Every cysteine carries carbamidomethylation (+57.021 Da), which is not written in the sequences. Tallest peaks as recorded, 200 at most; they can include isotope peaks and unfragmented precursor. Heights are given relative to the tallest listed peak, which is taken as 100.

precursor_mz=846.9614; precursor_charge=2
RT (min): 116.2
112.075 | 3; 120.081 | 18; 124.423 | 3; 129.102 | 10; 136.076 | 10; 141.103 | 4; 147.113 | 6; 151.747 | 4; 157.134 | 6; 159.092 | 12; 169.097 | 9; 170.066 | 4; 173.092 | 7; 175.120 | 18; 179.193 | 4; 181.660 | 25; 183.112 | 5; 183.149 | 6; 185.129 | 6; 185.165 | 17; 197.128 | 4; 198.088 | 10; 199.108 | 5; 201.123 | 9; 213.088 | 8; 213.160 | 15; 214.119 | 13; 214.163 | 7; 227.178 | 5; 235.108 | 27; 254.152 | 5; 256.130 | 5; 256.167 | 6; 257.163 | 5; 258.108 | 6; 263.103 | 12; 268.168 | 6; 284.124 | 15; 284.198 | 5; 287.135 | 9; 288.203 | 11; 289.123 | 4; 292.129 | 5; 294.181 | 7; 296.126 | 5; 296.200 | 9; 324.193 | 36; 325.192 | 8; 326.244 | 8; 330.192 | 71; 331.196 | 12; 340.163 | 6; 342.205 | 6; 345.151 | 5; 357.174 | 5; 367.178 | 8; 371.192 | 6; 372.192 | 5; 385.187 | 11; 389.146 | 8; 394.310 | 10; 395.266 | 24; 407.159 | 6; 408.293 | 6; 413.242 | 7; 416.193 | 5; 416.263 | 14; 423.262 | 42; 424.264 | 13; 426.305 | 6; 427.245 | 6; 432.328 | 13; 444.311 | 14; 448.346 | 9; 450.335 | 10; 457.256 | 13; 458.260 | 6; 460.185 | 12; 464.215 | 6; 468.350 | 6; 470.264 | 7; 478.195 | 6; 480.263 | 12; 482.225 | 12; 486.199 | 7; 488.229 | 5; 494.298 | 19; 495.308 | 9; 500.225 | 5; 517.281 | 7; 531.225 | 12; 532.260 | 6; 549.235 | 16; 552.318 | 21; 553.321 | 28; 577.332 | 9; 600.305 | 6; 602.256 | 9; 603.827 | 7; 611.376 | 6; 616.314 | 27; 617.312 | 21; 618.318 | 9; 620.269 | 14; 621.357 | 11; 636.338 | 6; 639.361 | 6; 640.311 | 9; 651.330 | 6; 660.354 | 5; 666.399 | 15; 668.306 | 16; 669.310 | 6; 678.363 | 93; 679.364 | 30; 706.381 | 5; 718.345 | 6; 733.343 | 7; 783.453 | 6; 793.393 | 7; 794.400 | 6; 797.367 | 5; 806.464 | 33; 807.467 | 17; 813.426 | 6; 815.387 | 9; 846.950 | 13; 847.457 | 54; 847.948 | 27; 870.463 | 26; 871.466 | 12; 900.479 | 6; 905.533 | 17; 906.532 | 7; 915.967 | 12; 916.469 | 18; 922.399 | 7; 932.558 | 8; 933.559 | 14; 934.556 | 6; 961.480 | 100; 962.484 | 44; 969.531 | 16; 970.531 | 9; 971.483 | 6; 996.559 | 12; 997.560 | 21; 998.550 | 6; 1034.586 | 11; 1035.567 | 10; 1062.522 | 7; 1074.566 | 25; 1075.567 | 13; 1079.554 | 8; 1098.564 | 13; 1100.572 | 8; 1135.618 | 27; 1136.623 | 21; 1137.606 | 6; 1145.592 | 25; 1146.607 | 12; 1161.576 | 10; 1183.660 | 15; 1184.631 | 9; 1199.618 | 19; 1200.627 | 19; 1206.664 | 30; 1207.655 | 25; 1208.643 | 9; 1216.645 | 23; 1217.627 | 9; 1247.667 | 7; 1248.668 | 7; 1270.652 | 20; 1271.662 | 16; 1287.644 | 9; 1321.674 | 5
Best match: [-17.0265]-QVLVATEVGM[+15.9949]LHQLR [confident, 99%]
Modified residues: cyclisation to pyroglutamate on the N-terminus and oxidation on M10; Elemental formula: C74H125N21O22S; Monoisotopic mass: 1691.9029 Da; Explained intensity: 24%; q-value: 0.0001; From protein: Quinolinate synthase (nadA, P9WJK1); Species: Mycobacterium tuberculosis; Measured neutral mass: 1691.908 Da; Residues the ladder does not order: Q1-L3, G9-M10
Matched peaks: y1 +R 175.120 | y2 +L 288.203 | y3 +Q 416.263 | y4 +H 553.321 | y5 +L 666.399 | y7 +GM[+15.9949] 870.463 | y8 +V 969.531 | y9 +E 1098.564 | y10 +T 1199.618 | y11 +A 1270.652 | b3 +[-17.0265]-QVL 324.193 | b4 +V 423.262 | b5 +A 494.298 | y7-CH4SO 806.464 | y8-CH4SO 905.533 | y10-CH4SO 1135.618 | y11-CH4SO 1206.664 | b6-H2O 577.332 | b7-H2O 706.381 | a2 183.112 | a3 296.200 | a4 395.266 | b4+i 424.264 | y7-CH4SO+i 807.467 | y7+i 871.466 | y8-CH4SO+i 906.532 | y8+i 970.531 | y10-CH4SO+i 1136.623 | y10+i 1200.627 | y11+i 1271.662
Probably mixed in: DFGSAAALPADPTWFK/2 at m/z 847.42, with y1 147.113 | b2 263.103 | y2 294.181 | b4 407.159 | b5 478.195 | y3 480.263 | b6 549.235 | b7 620.269 | y5 678.363 | y6 793.393 | y8 961.480 | y9 1074.566 | y11 1216.645

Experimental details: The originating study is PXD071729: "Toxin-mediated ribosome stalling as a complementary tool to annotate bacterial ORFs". Sample from Mycobacterium tuberculosis H37Rv. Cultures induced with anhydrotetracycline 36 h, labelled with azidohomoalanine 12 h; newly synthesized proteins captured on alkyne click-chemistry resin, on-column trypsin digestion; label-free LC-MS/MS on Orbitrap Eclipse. Proteins were cut into peptides with trypsin. Instrument = Orbitrap Eclipse.